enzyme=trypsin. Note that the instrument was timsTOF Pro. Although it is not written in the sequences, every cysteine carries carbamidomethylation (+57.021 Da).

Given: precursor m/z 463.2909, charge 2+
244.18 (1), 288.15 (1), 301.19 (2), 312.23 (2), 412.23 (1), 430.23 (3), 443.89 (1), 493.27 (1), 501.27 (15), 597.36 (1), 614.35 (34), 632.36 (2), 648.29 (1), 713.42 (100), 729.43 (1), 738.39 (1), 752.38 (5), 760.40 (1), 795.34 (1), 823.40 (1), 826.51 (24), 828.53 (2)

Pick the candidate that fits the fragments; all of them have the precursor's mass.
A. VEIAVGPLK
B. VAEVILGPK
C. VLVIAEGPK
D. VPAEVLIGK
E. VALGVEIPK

Pick C, VLVIAEGPK. Matched b and y ions stand at 1 for A, 2 for B, 7 for C, 1 for D and 1 for E.

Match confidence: secure
Fragment matches:
- y3, 301.19
- y4, 430.23
- y5, 501.27
- y6, 614.35
- y7, 713.42
- y8, 826.51
- b3, 312.23